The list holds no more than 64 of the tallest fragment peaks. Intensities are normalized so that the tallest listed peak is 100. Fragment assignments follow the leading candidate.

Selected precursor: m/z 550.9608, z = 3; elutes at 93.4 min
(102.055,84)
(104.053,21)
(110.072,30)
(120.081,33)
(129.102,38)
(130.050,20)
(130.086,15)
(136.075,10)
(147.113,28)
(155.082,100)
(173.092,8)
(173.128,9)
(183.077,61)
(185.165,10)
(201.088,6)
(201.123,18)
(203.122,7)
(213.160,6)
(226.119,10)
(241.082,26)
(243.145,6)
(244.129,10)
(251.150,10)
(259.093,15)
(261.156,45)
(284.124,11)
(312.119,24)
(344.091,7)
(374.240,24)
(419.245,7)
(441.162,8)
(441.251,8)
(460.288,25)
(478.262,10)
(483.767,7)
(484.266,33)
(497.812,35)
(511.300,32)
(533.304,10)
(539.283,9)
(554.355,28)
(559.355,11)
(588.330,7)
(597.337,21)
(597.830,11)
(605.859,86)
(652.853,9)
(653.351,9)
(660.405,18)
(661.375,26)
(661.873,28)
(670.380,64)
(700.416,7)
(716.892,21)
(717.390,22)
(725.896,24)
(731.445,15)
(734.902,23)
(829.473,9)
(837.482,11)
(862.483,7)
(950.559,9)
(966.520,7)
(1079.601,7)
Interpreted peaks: 102.06 -> imm. E | 110.07 -> imm. H | 129.10 -> y1-H2O | 130.09 -> y1-NH3 | 147.11 -> y1 | 155.08 -> a2 | 173.09 -> internal AE-CO | 183.08 -> b2 | 201.09 -> internal AE | 241.08 -> internal EE-H2O | 243.15 -> y2-H2O | 244.13 -> y2-NH3 | 251.15 -> internal IH | 259.09 -> internal EE | 261.16 -> y2 | 284.12 -> a3 | 312.12 -> b3 | 374.24 -> y3 | 441.16 -> b4 | 497.81 -> y8 2+ | 511.30 -> y4 | 554.36 -> y9 2+ | 605.86 -> y10 2+ | 661.38 -> y11-H2O 2+ | 661.87 -> y11-NH3 2+ | 670.38 -> y11 2+ | 725.90 -> y12-H2O 2+ | 734.90 -> y12 2+
Leading candidate: (pyro)-QAEECITRLIHLNK [0.99]
Calculated monoisotopic mass: 1649.8559 Da
Precursor mass error: +2.8 ppm
Intensity explained: 66%
Cleavages seen: 9 of 13
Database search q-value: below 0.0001
Protein's organism: Mus musculus
Observed mass: 1649.861 Da
Residues the ladder does not order: Q1-A2, T7-I10

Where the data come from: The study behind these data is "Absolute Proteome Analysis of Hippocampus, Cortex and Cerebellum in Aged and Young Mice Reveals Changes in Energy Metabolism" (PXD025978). Sample: Mus musculus. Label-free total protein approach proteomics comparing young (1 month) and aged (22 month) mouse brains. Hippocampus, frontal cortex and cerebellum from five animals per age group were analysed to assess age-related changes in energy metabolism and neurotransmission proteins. Sample details: strain: C57BL/10J; extract: SDS lysate, MED FASP LysC and trypsin digest. The protease here was trypsin. The instrument in this experiment was Q Exactive HF; ions were fragmented by HCD.